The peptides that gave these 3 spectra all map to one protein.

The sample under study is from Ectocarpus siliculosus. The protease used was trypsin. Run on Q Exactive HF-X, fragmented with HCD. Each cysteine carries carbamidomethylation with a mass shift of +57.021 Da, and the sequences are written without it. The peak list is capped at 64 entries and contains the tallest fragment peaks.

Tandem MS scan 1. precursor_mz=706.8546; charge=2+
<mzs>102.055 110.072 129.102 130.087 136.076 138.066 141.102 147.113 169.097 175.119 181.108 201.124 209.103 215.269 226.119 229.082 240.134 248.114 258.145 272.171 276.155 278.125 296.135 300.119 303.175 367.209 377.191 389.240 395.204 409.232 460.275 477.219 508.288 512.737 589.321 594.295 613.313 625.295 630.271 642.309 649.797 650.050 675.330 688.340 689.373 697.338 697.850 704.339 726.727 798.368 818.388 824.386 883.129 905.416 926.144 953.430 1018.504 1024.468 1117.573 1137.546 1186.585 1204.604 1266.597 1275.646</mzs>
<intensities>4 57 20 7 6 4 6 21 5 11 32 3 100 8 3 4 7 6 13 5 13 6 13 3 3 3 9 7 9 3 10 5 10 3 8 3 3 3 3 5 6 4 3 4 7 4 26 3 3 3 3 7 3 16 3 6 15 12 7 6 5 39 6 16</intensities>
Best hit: HASVLSNDEALEK
Reliability: firm, 99%
Assignments: 102.055 is Imm-E, 110.072 is Imm-H, 129.102 is y1-H2O, 130.087 is y1-NH3, 147.113 is y1, 181.108 is a2, 201.124 is LS internal, 209.103 is b2, 258.145 is y2-H2O, 276.155 is y2, 278.125 is b3-H2O, 296.135 is b3, 367.209 is a4, 377.191 is b4-H2O, 389.240 is y3, 395.204 is b4, 460.275 is y4, 477.219 is b9²⁺, 508.288 is b5, 512.737 is b10²⁺, 589.321 is y5, 594.295 is y11-NH3²⁺, 625.295 is b12-NH3²⁺, 697.850 is p-H2O²⁺, 704.339 is y6, 818.388 is y7, 824.386 is b8, 905.416 is y8, 953.430 is b9, 1018.504 is y9, 1024.468 is b10, 1117.573 is y10, 1137.546 is b11, 1186.585 is y11-H2O, 1204.604 is y11, 1266.597 is b12, 1275.646 is y12

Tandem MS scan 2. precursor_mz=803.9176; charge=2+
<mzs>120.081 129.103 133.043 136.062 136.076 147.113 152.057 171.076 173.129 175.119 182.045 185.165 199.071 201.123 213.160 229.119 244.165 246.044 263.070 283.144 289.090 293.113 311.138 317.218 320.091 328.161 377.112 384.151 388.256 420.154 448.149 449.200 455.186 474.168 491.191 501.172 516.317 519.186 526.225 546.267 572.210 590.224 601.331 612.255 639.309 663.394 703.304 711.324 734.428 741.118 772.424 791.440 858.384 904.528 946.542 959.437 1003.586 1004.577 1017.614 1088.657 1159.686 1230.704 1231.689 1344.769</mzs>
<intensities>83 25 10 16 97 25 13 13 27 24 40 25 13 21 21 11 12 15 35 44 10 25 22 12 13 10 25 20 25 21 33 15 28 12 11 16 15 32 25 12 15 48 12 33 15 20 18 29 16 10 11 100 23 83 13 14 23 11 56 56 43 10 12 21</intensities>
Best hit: DM(ox)GGAAAILGAFQAAVK
Reliability: firm, 99%
Assignments: 120.081 is Imm-F, 129.103 is y1-H2O, 147.113 is y1, 199.071 is b2-CH4SO, 263.070 is b2, 317.218 is y3, 320.091 is b3, 377.112 is b4, 384.151 is b5-CH4SO, 388.256 is y4, 420.154 is a5, 448.149 is b5, 455.186 is b6-CH4SO, 491.191 is a6, 501.172 is b6-H2O, 516.317 is y5, 519.186 is b6, 526.225 is b7-CH4SO, 572.210 is b7-H2O, 590.224 is b7, 639.309 is b8-CH4SO, 663.394 is y6, 703.304 is b8, 734.428 is y7, 791.440 is y8, 904.528 is y9, 1017.614 is y10, 1088.657 is y11, 1159.686 is y12, 1230.704 is y13, 1344.769 is y15

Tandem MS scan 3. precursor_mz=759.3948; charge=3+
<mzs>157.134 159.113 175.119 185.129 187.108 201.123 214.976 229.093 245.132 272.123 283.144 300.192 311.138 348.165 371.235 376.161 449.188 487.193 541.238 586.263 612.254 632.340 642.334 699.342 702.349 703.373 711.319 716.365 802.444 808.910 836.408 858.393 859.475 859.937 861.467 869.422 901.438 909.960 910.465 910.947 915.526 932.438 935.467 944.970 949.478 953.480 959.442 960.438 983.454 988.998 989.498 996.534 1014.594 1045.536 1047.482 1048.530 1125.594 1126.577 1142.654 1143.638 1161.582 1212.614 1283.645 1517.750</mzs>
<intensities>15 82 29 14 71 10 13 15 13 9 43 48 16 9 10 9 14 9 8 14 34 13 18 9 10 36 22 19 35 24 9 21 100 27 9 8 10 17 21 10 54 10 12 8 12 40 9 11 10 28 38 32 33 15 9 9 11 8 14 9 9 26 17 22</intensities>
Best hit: SVLASTTVSFASEHPGQAAFLR
Reliability: firm, 99%
Assignments: 157.134 is LA-CO internal, 159.113 is a2, 175.119 is y1, 185.129 is LA internal, 187.108 is b2, 201.123 is TV internal, 300.192 is b3, 371.235 is b4, 642.334 is y12²⁺, 808.910 is y15²⁺, 859.475 is y8, 901.438 is y17-NH3²⁺, 909.960 is y17²⁺, 910.465 is y17²⁺ M+1, 944.970 is y18-NH3²⁺, 953.480 is y18²⁺, 988.998 is y19²⁺, 989.498 is y19²⁺ M+1, 996.534 is y9, 1045.536 is y20²⁺, 1125.594 is y10, 1212.614 is y11, 1283.645 is y12, 1517.750 is y14
Probable second peptide in the scan: GGNFQVLVATDVAAR/2 at m/z 759.41, with 229.093 is b3, 376.161 is b4, 632.340 is y6, 703.373 is y7, 802.444 is y8, 915.526 is y9, 1014.594 is y10, 1142.654 is y11

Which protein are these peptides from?
Cytosol aminopeptidase domain-containing protein (Esi_0000_0602, D8LBR4).

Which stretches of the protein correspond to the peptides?
SVLASTTVSFASEHPGQAAFLR (25-46), DMGGAAAILGAFQAAVK (336-352), HASVLSNDEALEK (454-466).

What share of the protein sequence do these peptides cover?
They cover 52 of 572 residues (9%).